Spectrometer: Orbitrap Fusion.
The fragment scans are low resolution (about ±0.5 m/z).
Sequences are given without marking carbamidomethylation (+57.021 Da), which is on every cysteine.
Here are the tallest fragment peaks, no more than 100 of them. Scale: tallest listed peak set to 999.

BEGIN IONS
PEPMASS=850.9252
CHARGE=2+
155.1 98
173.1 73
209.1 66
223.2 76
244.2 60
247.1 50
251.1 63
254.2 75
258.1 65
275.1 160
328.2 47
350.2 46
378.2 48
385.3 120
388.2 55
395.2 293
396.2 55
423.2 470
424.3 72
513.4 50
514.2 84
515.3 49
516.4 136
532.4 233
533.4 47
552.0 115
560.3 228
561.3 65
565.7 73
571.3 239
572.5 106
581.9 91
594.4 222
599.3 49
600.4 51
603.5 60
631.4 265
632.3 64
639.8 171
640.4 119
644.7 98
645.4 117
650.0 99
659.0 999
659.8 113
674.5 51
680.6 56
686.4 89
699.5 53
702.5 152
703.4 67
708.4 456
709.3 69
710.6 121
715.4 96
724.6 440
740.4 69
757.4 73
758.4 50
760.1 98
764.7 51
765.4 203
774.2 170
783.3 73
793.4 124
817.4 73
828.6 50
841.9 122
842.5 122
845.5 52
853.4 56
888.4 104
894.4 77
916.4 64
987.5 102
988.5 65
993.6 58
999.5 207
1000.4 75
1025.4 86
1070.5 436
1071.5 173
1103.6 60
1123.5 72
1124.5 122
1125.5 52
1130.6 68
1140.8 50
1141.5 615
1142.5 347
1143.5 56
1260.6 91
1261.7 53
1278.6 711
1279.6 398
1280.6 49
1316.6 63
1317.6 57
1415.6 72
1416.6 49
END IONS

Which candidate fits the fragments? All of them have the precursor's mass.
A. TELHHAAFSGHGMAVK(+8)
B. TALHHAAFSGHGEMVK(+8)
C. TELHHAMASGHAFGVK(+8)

B = TALHHAAFSGHGEMVK(+8).

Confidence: almost certain, 99%
Fragment matches: y1 or b2-H2O 155.1, b2 173.1, y2 254.2, a3 258.1, y3 385.3, a4 395.2, b4 423.2, b4 M+1 424.3, y4 514.2, a5 532.4, b5 560.3, b5 M+1 561.3, y5 571.3, y5 M+1 572.5, b12^2+ 594.4, b6 631.4, b6 M+1 632.3, y12^2+ 639.8, b13^2+ 659.0, b7 702.5, b7 M+1 703.4, y6 708.4, y6 M+1 709.3, b14^2+ 724.6, y7 765.4, p-H2O^2+ 841.9, b10 993.6, y9 999.5, y9 M+1 1000.4, y10 1070.5, y10 M+1 1071.5, y11-H2O 1123.5, y11-NH3 1124.5, y11-NH3 M+1 1125.5, b11 1130.6, y11 1141.5, y11 M+1 1142.5, y12-H2O 1260.6, y12 1278.6, y12 M+1 1279.6, b13 1316.6, b13 M+1 1317.6, y13 1415.6, y13 M+1 1416.6